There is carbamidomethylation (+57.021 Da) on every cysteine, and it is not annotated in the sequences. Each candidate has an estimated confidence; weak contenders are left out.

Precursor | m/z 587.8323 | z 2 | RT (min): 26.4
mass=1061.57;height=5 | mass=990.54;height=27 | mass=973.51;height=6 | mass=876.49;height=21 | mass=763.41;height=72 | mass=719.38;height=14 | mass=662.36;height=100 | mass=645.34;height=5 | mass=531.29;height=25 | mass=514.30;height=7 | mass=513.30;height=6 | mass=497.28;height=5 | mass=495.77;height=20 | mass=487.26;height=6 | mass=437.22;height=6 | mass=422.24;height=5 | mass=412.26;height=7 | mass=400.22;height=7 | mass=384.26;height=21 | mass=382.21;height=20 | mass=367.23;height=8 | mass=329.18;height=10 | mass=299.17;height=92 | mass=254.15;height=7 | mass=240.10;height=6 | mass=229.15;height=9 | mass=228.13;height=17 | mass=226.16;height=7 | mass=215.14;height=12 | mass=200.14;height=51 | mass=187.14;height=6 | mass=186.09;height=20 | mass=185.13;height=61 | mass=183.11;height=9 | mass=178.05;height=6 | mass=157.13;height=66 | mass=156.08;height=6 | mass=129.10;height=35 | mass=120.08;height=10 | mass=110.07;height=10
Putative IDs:
1. LANITPKRDF (prob. 99%)
Modifications: none
Formula: C53H87N15O15
Monoisotopic mass: 1173.6506 Da
Intensity explained: 85%
Bond coverage: 6 of 9
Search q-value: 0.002
Neutral mass: 1173.650 Da
Specificity: one end was not made by the enzyme
Annotated peaks: y3 (437.22) | y5 (662.36) | y6 (763.41) | y6^2 (382.21) | y7 (876.49) | y8 (990.54) | y8^2 (495.77) | y9 (1061.57) | y9^2 (531.29) | b2 (185.13) | b3 (299.17) | b4 (412.26) | b5 (513.30) | y5-17 (645.34) | y8-17 (973.51) | y8-17^2 (487.26) | a2 (157.13) | a4 (384.26) | AN internal (186.09) | IT-28 internal (187.14) | NI-28 internal (200.14) | IT internal (215.14) | PK internal (226.16) | NI internal (228.13) | NIT internal (329.18) | ANIT internal (400.22) | PKRD internal (497.28) | imm. F (120.08)

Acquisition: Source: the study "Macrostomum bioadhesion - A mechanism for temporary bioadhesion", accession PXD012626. Sample origin: Macrostomum lignano. The sample: strain: DV1; material: adhesive footprints. Digestion: chymotrypsin. Measured on Q Exactive (HCD).